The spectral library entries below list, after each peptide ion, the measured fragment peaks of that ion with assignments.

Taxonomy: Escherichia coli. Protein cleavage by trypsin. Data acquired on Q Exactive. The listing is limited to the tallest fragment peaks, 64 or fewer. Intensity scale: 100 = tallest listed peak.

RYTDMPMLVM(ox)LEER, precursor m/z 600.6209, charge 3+
102.055, 7 (immonium E)
103.055, 6
104.053, 16 (immonium M)
110.072, 34
112.087, 7 (immonium R-NH3)
113.071, 5
115.087, 5
116.071, 9
120.081, 45
127.087, 5
129.066, 6
129.102, 16
130.086, 11
136.076, 20 (immonium Y)
147.113, 15
153.102, 5
157.108, 7 (y1-H2O)
157.133, 10
158.093, 8 (y1-NH3)
159.092, 10
166.086, 15
169.134, 8
175.119, 42 (y1)
185.165, 16
187.108, 6
197.129, 9
200.139, 6
201.106, 8 (int MP-CO)
229.101, 11 (int MP)
241.082, 5
243.134, 8 (int LE)
253.093, 6
291.121, 5
304.161, 37 (y2)
304.830, 10
315.166, 7
326.172, 6
345.213, 5
364.700, 7
382.673, 18 (b6²⁺)
433.204, 18 (y3)
464.261, 6
519.220, 6 (b4-NH3)
535.287, 6
536.247, 100 (b4)
546.289, 30 (y4)
579.621, 8
602.302, 7
613.299, 5
629.326, 42 (y5-CH4SO)
667.288, 78 (b5)
693.325, 33 (y5)
728.394, 25 (y6-CH4SO)
792.393, 20 (y6)
841.478, 20 (y7-CH4SO)
867.386, 34 (a7)
895.380, 57 (b7)
905.475, 13 (y7)
972.520, 8 (y8-CH4SO)
980.467, 19 (a8)
1008.463, 26 (b8)
1069.569, 7 (y9-CH4SO)
1686.547, 6
1691.516, 5
Certainty: confident, 99%

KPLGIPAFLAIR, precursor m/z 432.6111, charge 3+
103.055, 4
104.053, 10
110.072, 11
115.087, 3
116.071, 3
120.081, 100 (immonium F)
129.102, 18
130.065, 4
130.086, 9
133.086, 3
141.102, 10 (int PA-CO)
146.060, 6
147.113, 12
156.077, 3
156.113, 4
157.134, 12 (int LA-CO)
158.092, 7 (y1-NH3)
159.092, 15
169.097, 12 (int PA)
174.055, 5
175.119, 30 (y1)
183.149, 5 (int PL-CO)
185.129, 10 (int LA)
211.144, 5 (int PL)
218.150, 11
226.155, 8 (b2)
233.165, 10 (int FL-CO)
236.067, 2
253.093, 8
261.160, 7 (int FL)
268.166, 17 (int PLG)
271.177, 8 (y2-NH3)
288.203, 13 (y2)
293.626, 3
302.114, 2
303.702, 4 (b6²⁺)
316.165, 4 (int PAF)
321.228, 6 (b3-H2O)
331.234, 6
332.197, 6 (int AFL)
339.239, 6 (b3)
342.214, 4 (y3-NH3)
353.254, 10
359.240, 49 (y3)
360.029, 3
361.025, 4
362.025, 8
381.249, 9 (int PLGI)
384.134, 5
394.245, 6 (y7²⁺)
396.261, 8 (b4)
455.298, 3 (y4-NH3)
472.324, 43 (y4)
481.349, 5 (a5)
509.345, 55 (b5)
531.203, 4
535.360, 3
619.393, 28 (y5)
649.440, 3 (a7)
677.435, 18 (b7)
690.430, 11 (y6)
787.483, 4 (y7)
796.508, 2 (a8)
824.504, 12 (b8)
Certainty: confident, 99%

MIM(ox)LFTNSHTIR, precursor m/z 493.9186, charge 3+
104.053, 26 (immonium M)
110.072, 28 (immonium H)
120.081, 35 (immonium F)
124.112, 5
130.032, 4
132.048, 3
136.076, 19
141.102, 5
143.118, 4
156.077, 5
158.092, 3 (y1-NH3)
169.134, 31
172.115, 50
175.119, 23 (y1)
176.107, 4
180.102, 18
187.144, 3
197.128, 11
207.113, 15
211.017, 6
217.137, 100 (a2)
221.128, 3
233.132, 38 (int IM(ox)-CO)
233.165, 7 (int LF-CO)
235.108, 4
245.132, 15 (b2)
261.127, 20 (int IM(ox))
261.160, 4 (int LF)
263.077, 9
263.658, 4 (y4²⁺)
265.108, 6
288.203, 12 (y2)
291.072, 3
295.119, 5
298.169, 3 (y5-H2O²⁺)
340.187, 6
344.197, 5
364.195, 4 (y6²⁺)
387.271, 4
389.250, 15 (y3)
392.167, 10 (b3)
405.714, 3 (y7-H2O²⁺)
408.194, 6 (int M(ox)LF)
410.146, 11
414.719, 8 (y7²⁺)
421.198, 3
450.240, 4 (y11³⁺)
472.587, 5 (parent-CH4SO³⁺)
479.249, 3 (y8-H2O²⁺)
488.254, 16 (y8²⁺)
526.309, 9 (y4)
536.292, 3
544.795, 4 (y9²⁺)
577.802, 3
586.315, 9 (y10-CH4SO²⁺)
609.309, 4 (y10-H2O²⁺)
613.341, 8 (y5)
618.314, 15 (y10²⁺)
727.384, 13 (y6)
753.415, 10
828.432, 32 (y7)
958.473, 3 (y8-NH3)
975.500, 26 (y8)
1088.583, 7 (y9)
Certainty: probable, 95%

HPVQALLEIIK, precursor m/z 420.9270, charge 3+
101.071, 23 (immonium Q)
102.055, 13 (immonium E)
104.053, 14
110.072, 46 (immonium H)
120.081, 60
129.102, 79 (y1-H2O)
130.065, 35
130.086, 76 (y1-NH3)
136.076, 9
147.113, 100 (y1)
149.023, 56
153.600, 19
155.104, 8
157.133, 12 (int AL-CO)
159.092, 38
169.133, 10 (int PV-CO)
172.108, 26
175.087, 22
185.129, 10 (int AL)
197.128, 13 (int PV)
199.180, 21 (int LL-CO)
200.139, 9
201.123, 12
215.139, 43 (int LE-CO)
217.629, 20
218.150, 33
227.175, 18 (int LL)
231.626, 42 (b4²⁺)
235.119, 67 (b2)
243.134, 93 (int LE)
247.119, 12
253.093, 8
260.197, 43 (y2)
267.145, 9 (b5²⁺)
275.114, 12
288.181, 12
300.166, 12
316.177, 66 (b3-H2O)
317.193, 67
318.119, 9
325.187, 17 (int PVQ)
331.233, 19
333.203, 10
334.187, 35 (b3)
336.130, 19
351.213, 25
356.217, 40 (int LLE)
373.281, 29 (y3)
396.224, 11 (int PVQA)
402.964, 19
427.255, 8 (int ALLE)
430.277, 41
444.236, 15 (b4-H2O)
462.246, 46 (b4)
483.199, 27
487.278, 13
502.324, 39 (y4)
505.288, 20 (a5)
515.272, 37 (b5-H2O)
516.257, 8 (b5-NH3)
533.283, 86 (b5)
615.408, 58 (y5)
646.367, 21 (b6)
719.335, 17
Certainty: confident, 99%